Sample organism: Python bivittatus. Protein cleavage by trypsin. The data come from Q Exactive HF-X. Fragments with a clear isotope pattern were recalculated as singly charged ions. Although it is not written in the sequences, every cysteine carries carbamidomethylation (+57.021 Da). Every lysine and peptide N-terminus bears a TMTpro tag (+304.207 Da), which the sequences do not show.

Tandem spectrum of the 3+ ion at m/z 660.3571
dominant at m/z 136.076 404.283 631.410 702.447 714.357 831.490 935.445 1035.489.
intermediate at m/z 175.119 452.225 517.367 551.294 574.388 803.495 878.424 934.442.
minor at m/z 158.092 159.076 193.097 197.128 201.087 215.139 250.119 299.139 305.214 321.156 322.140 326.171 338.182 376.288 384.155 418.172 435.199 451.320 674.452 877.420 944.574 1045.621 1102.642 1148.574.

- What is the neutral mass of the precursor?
  By the relation M = (m/z − 1.00728) × 3, M is 1978.049 Da.

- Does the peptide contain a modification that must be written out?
  Nope.

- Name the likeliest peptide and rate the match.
  VIGGAEITGYYVNYR, 0.99

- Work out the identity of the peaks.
  Imm-Y (136.076) | y1-NH3 (158.092) | int(TG) (159.076) | y1 (175.119) | int(IT-H2O) (197.128) | int(AE) (201.087) | int(IT) (215.139) | intact tag (305.214) | y2-NH3 (321.156) | int(TGY) (322.140) | y2 (338.182) | a1 (376.288) | int(GYY) (384.155) | b1 (404.283) | y3-NH3 (435.199) | y3 (452.225) | b2 (517.367) | y4 (551.294) | b3 (574.388) | b4 (631.410) | a5 (674.452) | b5 (702.447) | y5 (714.357) | a6 (803.495) | b6 (831.490) | y6 (877.420) | y7 (934.442) | b7 (944.574) | y8 (1035.489) | b8 (1045.621) | b9 (1102.642) | y9 (1148.574)

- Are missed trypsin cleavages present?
  Missed sites: 0.

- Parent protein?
  Myomesin-1-like (LOC103061972, A0A9F2QWU4), residues 955 to 969.